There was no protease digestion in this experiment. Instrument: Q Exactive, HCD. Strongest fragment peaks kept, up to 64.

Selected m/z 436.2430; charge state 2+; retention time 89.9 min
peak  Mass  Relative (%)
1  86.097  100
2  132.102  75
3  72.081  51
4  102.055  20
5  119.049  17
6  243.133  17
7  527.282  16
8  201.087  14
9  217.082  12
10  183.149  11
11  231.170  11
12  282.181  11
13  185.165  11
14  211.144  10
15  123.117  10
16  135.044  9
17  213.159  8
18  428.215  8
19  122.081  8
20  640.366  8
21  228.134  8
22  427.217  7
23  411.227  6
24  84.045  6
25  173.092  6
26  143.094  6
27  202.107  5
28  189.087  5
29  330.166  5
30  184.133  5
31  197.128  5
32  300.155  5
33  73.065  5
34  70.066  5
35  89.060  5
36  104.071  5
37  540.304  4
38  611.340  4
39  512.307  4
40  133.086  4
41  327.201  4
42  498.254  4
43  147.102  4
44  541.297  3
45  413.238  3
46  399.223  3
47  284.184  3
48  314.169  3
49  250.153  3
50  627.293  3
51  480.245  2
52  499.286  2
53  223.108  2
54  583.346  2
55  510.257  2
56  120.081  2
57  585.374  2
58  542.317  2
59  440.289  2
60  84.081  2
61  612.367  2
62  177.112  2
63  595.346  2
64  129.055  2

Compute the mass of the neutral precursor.
Result 870.471 Da; calc: (m/z − 1.00728) × 2.

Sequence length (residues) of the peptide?
The peptide is 8 residues long.

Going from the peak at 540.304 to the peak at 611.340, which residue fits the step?
The spacing comes out at 71.036. That corresponds to alanine (A), residue mass 71.037.

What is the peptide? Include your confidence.
  SELPIAEL: 98%

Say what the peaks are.
70.066 is Imm-P, 84.045 is Imm-E-H2O, 86.097 is Imm-L/I, 102.055 is Imm-E, 132.102 is y1, 173.092 is int(AE-CO), 183.149 is int(LP-CO), 189.087 is a2, 201.087 is int(AE), 211.144 is int(LP), 217.082 is b2, 243.133 is y2-H2O, 282.181 is int(PIA), 314.169 is y3-H2O, 330.166 is b3, 399.223 is a4, 411.227 is int(PIAE), 427.217 is b4, 512.307 is a5, 540.304 is b5, 542.317 is y5, 583.346 is a6, 611.340 is b6

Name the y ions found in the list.
y1 and y5.

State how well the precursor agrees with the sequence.
From the calculated m/z, 436.2422, an error of +1.8 ppm follows.